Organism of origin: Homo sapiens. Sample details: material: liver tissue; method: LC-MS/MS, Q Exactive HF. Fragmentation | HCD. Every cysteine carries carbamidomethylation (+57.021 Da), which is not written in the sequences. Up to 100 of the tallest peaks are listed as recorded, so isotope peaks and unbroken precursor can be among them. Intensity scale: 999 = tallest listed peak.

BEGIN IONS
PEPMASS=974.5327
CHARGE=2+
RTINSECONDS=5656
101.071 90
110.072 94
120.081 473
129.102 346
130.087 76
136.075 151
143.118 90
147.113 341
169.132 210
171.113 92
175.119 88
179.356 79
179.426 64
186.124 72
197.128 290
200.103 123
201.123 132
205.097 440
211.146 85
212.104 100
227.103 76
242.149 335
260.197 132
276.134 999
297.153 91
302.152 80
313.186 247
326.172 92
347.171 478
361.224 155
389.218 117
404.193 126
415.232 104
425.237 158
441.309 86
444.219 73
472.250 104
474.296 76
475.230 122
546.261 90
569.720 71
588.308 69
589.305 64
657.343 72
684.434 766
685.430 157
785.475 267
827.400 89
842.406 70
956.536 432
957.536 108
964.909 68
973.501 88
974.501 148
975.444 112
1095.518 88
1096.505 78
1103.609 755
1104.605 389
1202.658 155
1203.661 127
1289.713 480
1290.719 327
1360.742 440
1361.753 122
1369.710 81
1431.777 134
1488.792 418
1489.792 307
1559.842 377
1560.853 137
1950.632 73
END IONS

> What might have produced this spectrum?
FGAIAGAASVFGNTPLDVIK (high)

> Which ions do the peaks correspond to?
147.113 y1 +K, 260.197 y2 +I, 474.296 y4 +DV, 684.434 y6 +PL, 785.475 y7 +T, 956.536 y9 +GN, 1103.609 y10 +F, 1289.713 y12 +SV, 1360.742 y13 +A, 1431.777 y14 +A, 1488.792 y15 +G, 1559.842 y16 +A, 205.097 b2 +FG, 276.134 b3 +A, 389.218 b4 +I, 588.308 b7 +AGA, 129.102 y1-H2O, 130.087 y1-NH3, 361.224 a4, 200.103 internal-AGA, 211.146 internal-PL, 242.149 internal-GAI, 313.186 internal-GAIA, 326.172 internal-PLD, 425.237 internal-PLDV, 120.081 imm. F, 957.536 y9 isotope, 1104.605 y10 isotope, 1290.719 y12 isotope, 1361.753 y13 isotope, 1489.792 y15 isotope, 1560.853 y16 isotope

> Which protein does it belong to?
Tricarboxylate transport protein, mitochondrial (SLC25A1, P53007), residues 226 to 245.

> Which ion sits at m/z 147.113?
You are looking at y1 at m/z 147.113, which corresponds to the last residue (K), charge 1+.

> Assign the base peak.
It is b3 at m/z 276.134: the first 3 residues (FGA), charge 1+.

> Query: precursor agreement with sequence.
Error in ppm: +2.2 (calculated m/z 974.5306).